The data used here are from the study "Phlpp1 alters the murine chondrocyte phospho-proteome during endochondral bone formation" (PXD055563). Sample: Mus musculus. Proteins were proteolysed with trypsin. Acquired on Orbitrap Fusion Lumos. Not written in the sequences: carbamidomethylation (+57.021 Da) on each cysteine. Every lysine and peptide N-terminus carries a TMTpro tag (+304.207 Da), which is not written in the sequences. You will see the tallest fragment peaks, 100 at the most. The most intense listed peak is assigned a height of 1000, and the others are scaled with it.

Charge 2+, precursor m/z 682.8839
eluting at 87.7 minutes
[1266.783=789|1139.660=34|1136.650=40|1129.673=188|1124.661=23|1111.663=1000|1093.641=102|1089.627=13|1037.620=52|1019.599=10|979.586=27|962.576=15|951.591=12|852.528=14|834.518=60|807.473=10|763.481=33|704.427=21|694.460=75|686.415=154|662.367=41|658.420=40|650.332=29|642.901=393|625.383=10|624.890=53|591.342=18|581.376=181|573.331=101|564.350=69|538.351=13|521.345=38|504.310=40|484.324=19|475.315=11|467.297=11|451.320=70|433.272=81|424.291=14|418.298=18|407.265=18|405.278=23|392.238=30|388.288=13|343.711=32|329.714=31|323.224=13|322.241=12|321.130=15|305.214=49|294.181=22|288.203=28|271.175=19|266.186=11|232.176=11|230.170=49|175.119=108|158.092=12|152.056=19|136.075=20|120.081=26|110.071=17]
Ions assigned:
158.09 y1-17
175.12 y1
271.18 y2-17
288.20 y2
294.18 internal-PPV
305.21 tag ion
405.28 a1
407.27 internal-LPPV
433.27 b1
467.30 y4-17
484.32 y4
504.31 b2
564.35 y5-17
573.33 b3-98
581.38 y5
686.42 b4-98
694.46 y6
763.48 y7-98
834.52 y8-98
979.59 b7-98
Proposed sequence: QAS[Phospho]LPPVLR
Conf.: 99%
Competing matches: nothing close
Modifications: phosphorylation on S3
Elemental formula: C52[13C]7H103N14[15N]2O18P
Backbone bonds with an ion: 7 of 8
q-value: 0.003
Measured neutral mass: 1363.753 Da